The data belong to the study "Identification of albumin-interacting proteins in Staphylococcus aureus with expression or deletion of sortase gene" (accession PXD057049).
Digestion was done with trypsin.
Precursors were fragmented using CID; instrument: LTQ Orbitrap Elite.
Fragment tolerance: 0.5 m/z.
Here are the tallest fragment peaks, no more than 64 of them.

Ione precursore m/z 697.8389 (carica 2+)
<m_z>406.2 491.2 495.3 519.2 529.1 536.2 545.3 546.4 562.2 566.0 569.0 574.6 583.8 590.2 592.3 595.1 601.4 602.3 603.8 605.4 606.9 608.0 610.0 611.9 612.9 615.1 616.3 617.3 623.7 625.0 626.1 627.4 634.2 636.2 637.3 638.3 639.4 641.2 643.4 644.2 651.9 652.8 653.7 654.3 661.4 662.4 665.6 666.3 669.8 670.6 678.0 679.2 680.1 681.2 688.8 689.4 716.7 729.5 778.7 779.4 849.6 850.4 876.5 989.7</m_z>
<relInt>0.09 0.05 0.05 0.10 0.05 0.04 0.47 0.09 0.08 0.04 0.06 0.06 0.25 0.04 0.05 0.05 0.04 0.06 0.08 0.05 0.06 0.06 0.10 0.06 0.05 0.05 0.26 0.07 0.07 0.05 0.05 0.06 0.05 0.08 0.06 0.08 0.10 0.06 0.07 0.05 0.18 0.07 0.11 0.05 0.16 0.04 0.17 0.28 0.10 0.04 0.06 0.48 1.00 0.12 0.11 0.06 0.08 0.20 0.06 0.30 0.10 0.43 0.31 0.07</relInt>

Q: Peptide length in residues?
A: The peptide is 12 residues long.

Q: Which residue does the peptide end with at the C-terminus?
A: Lysine, symbol K.

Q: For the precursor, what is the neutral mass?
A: That works out to 1393.663 Da: (m/z − 1.00728) × 2.

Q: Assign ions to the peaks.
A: 406.2 [b3]; 491.2 [a4]; 495.3 [y9++]; 519.2 [b4]; 545.3 [y5]; 546.4 [y5 M+1]; 616.3 [y6]; 617.3 [y6 M+1]; 638.3 [a5]; 666.3 [b5]; 688.8 [parent-H2O++]; 729.5 [y7]; 779.4 [b6]; 850.4 [b7]; 876.5 [y8]

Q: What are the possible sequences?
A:
- (-17.03)-QM(+15.99)FIM(+15.99)LAPTAEK	0.99

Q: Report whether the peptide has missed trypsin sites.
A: There are none.

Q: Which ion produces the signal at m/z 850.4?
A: Peak m/z 850.4 -> b7: the first 7 residues (QMFIMLA), charge 1+.